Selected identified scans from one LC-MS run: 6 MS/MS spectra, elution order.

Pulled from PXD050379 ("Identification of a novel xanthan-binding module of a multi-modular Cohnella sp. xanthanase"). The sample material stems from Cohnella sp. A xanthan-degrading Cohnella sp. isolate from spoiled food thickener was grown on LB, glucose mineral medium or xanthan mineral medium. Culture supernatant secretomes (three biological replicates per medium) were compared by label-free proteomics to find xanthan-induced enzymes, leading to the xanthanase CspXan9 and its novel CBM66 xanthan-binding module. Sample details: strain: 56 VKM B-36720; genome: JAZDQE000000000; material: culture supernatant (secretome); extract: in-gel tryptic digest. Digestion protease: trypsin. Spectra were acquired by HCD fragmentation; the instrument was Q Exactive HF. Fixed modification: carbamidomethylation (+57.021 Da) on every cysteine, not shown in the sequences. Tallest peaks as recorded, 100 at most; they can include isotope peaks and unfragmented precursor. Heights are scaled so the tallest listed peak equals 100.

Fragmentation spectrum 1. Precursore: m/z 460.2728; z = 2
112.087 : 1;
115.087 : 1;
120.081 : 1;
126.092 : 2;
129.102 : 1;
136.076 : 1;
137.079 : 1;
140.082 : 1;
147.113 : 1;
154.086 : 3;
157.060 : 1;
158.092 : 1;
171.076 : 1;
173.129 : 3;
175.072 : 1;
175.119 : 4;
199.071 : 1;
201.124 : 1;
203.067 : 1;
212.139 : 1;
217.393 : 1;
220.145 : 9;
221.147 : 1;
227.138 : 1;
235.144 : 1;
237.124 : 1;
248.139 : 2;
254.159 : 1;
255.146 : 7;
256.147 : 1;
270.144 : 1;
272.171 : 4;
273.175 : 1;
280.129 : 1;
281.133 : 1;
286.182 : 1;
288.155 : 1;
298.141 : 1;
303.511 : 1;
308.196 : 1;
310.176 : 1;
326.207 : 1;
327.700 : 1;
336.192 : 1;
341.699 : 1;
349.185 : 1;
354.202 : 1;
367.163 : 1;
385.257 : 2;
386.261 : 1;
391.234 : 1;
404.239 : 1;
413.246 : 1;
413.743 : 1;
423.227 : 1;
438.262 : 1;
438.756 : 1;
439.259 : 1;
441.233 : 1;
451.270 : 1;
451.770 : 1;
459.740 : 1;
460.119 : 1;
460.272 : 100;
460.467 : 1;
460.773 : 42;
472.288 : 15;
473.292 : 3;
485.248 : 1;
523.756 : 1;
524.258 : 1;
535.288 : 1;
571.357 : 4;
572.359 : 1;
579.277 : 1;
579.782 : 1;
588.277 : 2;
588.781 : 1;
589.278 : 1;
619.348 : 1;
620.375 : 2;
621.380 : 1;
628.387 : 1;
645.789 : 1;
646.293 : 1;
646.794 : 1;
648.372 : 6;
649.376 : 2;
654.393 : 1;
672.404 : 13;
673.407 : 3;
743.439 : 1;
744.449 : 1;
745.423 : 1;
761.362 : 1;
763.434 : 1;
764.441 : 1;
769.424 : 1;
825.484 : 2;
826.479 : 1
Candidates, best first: {"KYGVSLPR": "99%"}
Precursor mass error: +2.5 ppm
Fragment ions: 175.12 = y1 | 272.17 = y2 | 385.26 = y3 | 472.29 = y4 | 571.36 = y5 | 286.18 = y5^2 | 349.19 = b3 | 535.29 = b5 | 648.37 = b6 | 745.42 = b7 | 158.09 = y1-NH3 | 254.16 = y2-H2O | 255.15 = y2-NH3 | 620.38 = a6 | 451.27 = prec-H2O^2 | 460.27 = prec^2 | 173.13 = internal-SL-CO | 201.12 = internal-SL | 112.09 = imm R-NH3 | 136.08 = imm Y | 256.15 = y2-NH3 M+1 | 273.18 = y2 M+1 | 386.26 = y3 M+1 | 451.77 = prec-H2O^2 M+1 | 460.77 = prec^2 M+1 | 473.29 = y4 M+1 | 572.36 = y5 M+1 | 621.38 = a6 M+1 | 649.38 = b6 M+1

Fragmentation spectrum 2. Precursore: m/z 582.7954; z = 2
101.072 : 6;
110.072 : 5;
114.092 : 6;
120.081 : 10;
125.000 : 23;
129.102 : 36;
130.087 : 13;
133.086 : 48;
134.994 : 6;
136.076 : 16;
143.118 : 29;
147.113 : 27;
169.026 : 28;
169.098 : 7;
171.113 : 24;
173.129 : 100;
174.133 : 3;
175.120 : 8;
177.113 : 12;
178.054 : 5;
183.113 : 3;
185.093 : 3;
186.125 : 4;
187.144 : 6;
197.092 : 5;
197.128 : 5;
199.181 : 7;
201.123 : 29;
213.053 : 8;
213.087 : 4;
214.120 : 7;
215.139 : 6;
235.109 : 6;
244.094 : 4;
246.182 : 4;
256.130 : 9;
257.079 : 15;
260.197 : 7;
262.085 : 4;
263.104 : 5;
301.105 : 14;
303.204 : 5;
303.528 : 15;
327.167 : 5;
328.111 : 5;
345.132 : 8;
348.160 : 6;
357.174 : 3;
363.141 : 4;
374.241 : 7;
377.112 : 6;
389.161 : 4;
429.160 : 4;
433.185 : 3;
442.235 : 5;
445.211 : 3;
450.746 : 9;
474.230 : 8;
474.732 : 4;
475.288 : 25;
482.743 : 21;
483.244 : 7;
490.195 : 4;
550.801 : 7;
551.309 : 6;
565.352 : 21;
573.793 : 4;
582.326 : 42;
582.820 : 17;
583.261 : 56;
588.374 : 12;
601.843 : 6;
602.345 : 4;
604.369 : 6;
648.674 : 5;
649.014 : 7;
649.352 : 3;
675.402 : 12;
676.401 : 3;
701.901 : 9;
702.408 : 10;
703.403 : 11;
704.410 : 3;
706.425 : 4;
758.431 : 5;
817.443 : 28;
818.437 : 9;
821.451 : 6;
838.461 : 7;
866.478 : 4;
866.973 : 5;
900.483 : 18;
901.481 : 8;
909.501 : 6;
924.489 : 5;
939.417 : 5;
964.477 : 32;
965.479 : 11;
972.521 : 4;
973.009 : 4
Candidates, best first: {"SIM(ox)NDITNLK": "90%"}
Precursor mass error: -8.0 ppm
Fragment ions: 147.11 = y1 | 260.20 = y2 | 374.24 = y3 | 475.29 = y4 | 588.37 = y5 | 703.40 = y6 | 817.44 = y7 | 964.48 = y8 | 482.74 = y8^2 | 201.12 = b2 | 348.16 = b3 | 129.10 = y1-H2O | 130.09 = y1-NH3 | 900.48 = y8-CH4SO | 450.75 = y8-CH4SO^2 | 474.23 = y8-NH3^2 | 183.11 = b2-H2O | 173.13 = a2 | 550.80 = prec-CH4SO^2 | 573.79 = prec-H2O^2 | 377.11 = internal-M(ox)ND | 490.20 = internal-IM(ox)ND | 174.13 = a2 M+1 | 474.73 = y8-NH3^2 M+1 | 483.24 = y8^2 M+1 | 704.41 = y6 M+1 | 901.48 = y8-CH4SO M+1 | 965.48 = y8 M+1

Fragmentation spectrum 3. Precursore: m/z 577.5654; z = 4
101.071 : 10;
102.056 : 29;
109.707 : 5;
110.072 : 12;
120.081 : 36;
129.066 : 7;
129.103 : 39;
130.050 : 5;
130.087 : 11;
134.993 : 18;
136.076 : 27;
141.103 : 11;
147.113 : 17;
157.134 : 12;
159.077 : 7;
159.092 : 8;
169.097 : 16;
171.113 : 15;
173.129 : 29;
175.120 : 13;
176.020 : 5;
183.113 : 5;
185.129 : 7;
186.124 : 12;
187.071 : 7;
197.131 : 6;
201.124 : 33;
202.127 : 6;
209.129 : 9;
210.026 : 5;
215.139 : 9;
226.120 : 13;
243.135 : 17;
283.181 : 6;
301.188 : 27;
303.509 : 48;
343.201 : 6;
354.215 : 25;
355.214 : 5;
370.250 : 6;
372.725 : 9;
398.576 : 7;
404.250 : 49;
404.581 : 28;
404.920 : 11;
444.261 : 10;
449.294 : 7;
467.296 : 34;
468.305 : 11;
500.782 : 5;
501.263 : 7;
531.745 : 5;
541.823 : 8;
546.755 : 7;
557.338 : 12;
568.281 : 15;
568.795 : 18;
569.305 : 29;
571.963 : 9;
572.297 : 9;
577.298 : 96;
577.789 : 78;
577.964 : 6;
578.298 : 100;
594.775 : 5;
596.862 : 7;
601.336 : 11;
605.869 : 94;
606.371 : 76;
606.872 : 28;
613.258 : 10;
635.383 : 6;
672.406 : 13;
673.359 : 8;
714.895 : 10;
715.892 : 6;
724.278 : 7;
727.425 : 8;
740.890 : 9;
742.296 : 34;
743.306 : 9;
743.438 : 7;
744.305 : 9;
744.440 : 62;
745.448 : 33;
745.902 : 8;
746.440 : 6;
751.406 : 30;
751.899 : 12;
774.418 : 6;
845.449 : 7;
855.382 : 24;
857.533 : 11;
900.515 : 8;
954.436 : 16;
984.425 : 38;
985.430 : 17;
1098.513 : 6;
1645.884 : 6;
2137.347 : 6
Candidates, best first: {"NPQTGDEIEIPAGKIPAFKPGK": "90%"}
Precursor mass error: +2.4 ppm
Fragment ions: 147.11 = y1 | 301.19 = y3 | 744.44 = y7 | 372.73 = y7^2 | 857.53 = y8 | 557.34 = y11^2 | 605.87 = y12^2 | 404.25 = y12^3 | 613.26 = b6 | 742.30 = b7 | 855.38 = b8 | 984.43 = b9 | 129.10 = y1-H2O | 130.09 = y1-NH3 | 186.12 = y2-H2O | 727.43 = y7-NH3 | 724.28 = b7-H2O | 226.12 = internal-PAG | 354.22 = internal-PAGK | 444.26 = internal-PAFK | 467.30 = internal-PAGKI | 101.07 = imm Q | 102.06 = imm E | 120.08 = imm F | 404.58 = y12^3 M+1 | 606.37 = y12^2 M+1 | 606.87 = y12^2 M+2 | 743.31 = b7 M+1 | 745.45 = y7 M+1 | 985.43 = b9 M+1

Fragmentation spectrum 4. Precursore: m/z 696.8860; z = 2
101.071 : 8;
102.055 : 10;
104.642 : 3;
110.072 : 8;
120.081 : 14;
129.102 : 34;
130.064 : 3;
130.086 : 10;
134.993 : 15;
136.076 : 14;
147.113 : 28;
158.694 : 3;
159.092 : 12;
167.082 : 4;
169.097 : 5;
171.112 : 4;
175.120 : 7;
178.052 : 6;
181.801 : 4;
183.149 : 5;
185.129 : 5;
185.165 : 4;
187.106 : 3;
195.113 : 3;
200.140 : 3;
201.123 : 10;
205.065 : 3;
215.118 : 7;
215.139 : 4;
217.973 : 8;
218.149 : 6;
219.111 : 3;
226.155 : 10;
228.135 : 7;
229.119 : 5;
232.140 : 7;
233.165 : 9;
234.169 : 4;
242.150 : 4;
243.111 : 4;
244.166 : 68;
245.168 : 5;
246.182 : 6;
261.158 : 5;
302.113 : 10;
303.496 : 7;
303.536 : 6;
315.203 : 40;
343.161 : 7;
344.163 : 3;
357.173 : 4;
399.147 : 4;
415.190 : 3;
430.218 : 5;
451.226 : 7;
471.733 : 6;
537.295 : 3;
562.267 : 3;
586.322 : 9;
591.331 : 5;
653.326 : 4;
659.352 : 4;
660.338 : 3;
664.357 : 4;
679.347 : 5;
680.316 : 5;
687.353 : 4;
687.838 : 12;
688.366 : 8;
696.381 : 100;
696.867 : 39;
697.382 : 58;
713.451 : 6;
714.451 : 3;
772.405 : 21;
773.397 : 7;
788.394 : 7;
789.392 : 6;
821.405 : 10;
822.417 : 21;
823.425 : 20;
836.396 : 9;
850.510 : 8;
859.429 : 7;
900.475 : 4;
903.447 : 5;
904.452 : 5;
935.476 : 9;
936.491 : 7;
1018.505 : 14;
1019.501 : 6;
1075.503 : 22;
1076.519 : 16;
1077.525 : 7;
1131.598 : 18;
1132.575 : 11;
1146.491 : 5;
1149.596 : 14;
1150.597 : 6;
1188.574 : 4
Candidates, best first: {"WDIQHGVVTIPK": "99%"}
Precursor mass error: +0.9 ppm
Fragment ions: 147.11 = y1 | 244.17 = y2 | 713.45 = y7 | 850.51 = y8 | 302.11 = b2 | 415.19 = b3 | 680.32 = b5 | 836.40 = b7 | 935.48 = b8 | 1149.60 = b10 | 129.10 = y1-H2O | 130.09 = y1-NH3 | 226.16 = y2-H2O | 1018.51 = b9-H2O | 1131.60 = b10-H2O | 1132.58 = b10-NH3 | 688.37 = prec-NH3^2 | 357.17 = internal-DIQ | 101.07 = imm Q | 110.07 = imm H | 159.09 = imm W | 245.17 = y2 M+1 | 714.45 = y7 M+1 | 1019.50 = b9-H2O M+1 | 1150.60 = b10 M+1

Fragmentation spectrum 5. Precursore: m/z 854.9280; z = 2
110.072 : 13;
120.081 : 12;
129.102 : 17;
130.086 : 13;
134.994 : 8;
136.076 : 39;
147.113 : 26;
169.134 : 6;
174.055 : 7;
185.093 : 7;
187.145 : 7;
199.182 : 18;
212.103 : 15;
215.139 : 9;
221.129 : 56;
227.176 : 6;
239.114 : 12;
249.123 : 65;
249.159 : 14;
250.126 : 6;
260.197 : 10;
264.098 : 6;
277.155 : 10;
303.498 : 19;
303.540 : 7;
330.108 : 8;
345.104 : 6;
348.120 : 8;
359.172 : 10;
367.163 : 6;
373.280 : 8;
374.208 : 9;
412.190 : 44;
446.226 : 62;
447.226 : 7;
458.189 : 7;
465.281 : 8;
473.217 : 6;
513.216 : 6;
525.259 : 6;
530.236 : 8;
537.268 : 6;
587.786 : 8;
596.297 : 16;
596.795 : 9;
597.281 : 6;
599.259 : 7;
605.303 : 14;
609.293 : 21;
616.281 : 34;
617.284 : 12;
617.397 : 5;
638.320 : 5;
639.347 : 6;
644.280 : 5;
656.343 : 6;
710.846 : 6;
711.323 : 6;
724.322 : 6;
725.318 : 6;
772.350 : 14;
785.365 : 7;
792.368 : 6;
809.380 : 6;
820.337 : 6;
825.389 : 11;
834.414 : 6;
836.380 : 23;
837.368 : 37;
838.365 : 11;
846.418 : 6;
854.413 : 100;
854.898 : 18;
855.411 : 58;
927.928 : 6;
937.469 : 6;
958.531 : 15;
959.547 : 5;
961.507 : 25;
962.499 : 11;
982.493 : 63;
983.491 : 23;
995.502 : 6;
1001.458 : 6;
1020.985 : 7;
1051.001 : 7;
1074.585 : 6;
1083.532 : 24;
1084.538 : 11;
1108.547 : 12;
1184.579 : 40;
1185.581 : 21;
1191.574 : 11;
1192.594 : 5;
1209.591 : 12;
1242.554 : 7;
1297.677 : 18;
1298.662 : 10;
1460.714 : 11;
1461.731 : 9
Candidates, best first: {"TFYITTPIYYPSDK": "99%"}
Precursor mass error: +1.1 ppm
Fragment ions: 147.11 = y1 | 446.23 = y4 | 609.29 = y5 | 772.35 = y6 | 982.49 = y8 | 1083.53 = y9 | 1184.58 = y10 | 1297.68 = y11 | 1460.71 = y12 | 249.12 = b2 | 412.19 = b3 | 129.10 = y1-H2O | 130.09 = y1-NH3 | 221.13 = a2 | 846.42 = prec-NH3^2 | 185.09 = internal-PS | 187.15 = internal-IT-CO | 215.14 = internal-IT | 249.16 = internal-YI-CO | 277.16 = internal-YI | 374.21 = internal-PIY | 537.27 = internal-PIYY | 120.08 = imm F | 136.08 = imm Y | 250.13 = b2 M+1 | 447.23 = y4 M+1 | 983.49 = y8 M+1 | 1084.54 = y9 M+1 | 1185.58 = y10 M+1

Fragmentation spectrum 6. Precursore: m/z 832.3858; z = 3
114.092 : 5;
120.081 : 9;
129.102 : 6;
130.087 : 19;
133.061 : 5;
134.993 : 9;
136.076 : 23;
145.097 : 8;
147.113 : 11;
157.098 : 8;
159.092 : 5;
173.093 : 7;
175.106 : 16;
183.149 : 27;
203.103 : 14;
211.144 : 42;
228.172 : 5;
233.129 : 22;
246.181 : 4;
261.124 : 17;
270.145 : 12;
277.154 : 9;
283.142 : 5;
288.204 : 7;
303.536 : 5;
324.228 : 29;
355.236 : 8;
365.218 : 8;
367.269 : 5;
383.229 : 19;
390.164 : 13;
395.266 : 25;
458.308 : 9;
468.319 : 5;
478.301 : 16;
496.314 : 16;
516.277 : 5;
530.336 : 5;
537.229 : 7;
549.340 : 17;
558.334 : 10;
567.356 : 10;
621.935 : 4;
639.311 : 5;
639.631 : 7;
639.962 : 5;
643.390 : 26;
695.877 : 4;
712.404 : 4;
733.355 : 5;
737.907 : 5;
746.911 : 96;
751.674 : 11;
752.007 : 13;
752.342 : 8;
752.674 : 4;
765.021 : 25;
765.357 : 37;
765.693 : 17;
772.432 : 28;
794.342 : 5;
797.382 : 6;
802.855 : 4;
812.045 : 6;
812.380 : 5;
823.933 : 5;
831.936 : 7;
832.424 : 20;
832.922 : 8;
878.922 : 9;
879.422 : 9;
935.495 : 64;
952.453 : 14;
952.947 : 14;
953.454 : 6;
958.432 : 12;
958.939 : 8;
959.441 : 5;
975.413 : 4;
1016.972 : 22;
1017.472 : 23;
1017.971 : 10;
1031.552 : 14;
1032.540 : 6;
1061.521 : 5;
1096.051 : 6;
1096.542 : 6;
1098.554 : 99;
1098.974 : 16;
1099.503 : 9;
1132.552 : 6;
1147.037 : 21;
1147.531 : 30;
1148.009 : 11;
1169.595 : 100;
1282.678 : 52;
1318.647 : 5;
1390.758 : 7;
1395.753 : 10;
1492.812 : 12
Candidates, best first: {"TTPYEFYQFWANTDDRDVVK": "90%"}
Precursor mass error: -3.4 ppm
Fragment ions: 147.11 = y1 | 246.18 = y2 | 1061.52 = y9 | 1132.55 = y10 | 1318.65 = y11 | 733.36 = y12^2 | 797.38 = y13^2 | 878.92 = y14^2 | 952.45 = y15^2 | 1016.97 = y16^2 | 1147.04 = y18^2 | 765.02 = y18^3 | 203.10 = b2 | 129.10 = y1-H2O | 130.09 = y1-NH3 | 228.17 = y2-H2O | 175.11 = a2 | 120.08 = imm F | 136.08 = imm Y | 159.09 = imm W | 765.36 = y18^3 M+1 | 765.69 = y18^3 M+2 | 879.42 = y14^2 M+1 | 952.95 = y15^2 M+1 | 953.45 = y15^2 M+2 | 1017.47 = y16^2 M+1 | 1017.97 = y16^2 M+2 | 1147.53 = y18^2 M+1